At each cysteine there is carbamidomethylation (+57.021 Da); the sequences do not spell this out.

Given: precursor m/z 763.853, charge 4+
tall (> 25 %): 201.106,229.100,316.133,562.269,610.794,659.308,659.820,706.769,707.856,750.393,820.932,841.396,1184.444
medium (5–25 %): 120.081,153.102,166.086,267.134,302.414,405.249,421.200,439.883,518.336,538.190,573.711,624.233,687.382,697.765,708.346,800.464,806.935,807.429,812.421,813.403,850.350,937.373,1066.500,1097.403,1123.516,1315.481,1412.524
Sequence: DHSHGPPLPQGPPPLLPMSCSSCQHATF
Est. probability: 99%
Intensity explained: 75%
Protein match: Histidine-rich glycoprotein (HRG, P04196)
Position in protein: 305-332
Species: Homo sapiens
Precursor neutral mass: 3051.383 Da
Specificity: one end was not made by the enzyme
Fragment matches: 120.081 is immonium F, 166.086 is y1, 201.106 is internal PM-CO, 229.100 is internal PM, 267.134 is y2, 316.133 is b6++, 405.249 is internal PPLP, 421.200 is b8++, 439.883 is b13+++, 518.336 is internal PPPLL, 562.269 is b11++, 610.794 is b12++, 659.308 is b13++, 697.765 is y12-H2O++, 706.769 is y12++, 707.856 is b14++, 812.421 is b16-NH3++, 813.403 is a8, 820.932 is b16++, 841.396 is b8, 850.350 is y7, 937.373 is y8, 1066.500 is b10, 1097.403 is y9, 1123.516 is b11, 1184.444 is y10, 1315.481 is y11, 1412.524 is y12

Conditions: The origin of the sample is Homo sapiens. Sample conditions: material: synovial fluid; clinical group: knee osteoarthritis. The protease here was trypsin. The spectra come from Q Exactive HF-X, and fragmentation was by HCD.